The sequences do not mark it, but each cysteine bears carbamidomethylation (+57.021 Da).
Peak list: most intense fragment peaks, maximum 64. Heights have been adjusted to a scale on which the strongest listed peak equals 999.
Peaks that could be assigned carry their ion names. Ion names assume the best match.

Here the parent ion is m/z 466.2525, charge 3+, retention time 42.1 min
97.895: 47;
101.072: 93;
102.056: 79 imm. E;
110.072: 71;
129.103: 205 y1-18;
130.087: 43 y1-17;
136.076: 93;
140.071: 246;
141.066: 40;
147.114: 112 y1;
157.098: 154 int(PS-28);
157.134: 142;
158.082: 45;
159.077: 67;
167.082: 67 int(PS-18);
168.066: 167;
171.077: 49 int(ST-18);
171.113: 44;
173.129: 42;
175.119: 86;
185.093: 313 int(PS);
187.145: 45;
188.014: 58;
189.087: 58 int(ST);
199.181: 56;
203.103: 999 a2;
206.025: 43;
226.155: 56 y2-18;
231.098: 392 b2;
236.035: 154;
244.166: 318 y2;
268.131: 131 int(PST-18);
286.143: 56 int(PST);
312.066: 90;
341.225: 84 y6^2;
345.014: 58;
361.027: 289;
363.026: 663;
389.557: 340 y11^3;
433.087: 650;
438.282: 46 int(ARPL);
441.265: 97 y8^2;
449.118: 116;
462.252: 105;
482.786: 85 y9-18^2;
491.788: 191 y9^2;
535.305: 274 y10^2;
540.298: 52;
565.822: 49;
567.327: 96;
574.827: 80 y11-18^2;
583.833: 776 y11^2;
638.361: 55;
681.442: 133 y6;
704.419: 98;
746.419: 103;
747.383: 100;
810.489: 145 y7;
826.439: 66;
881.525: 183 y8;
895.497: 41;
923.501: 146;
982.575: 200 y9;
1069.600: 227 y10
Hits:
- TEPSTAEARPLPK (confidence 0.99)
Mods: none | Intensity explained: 58% | Order not fixed by the main ion series: T1-E2, A8-L11

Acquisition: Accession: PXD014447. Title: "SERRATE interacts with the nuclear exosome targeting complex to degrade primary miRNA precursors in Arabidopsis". Origin (species): Arabidopsis thaliana. The protease used was trypsin. MS instrument: Q Exactive.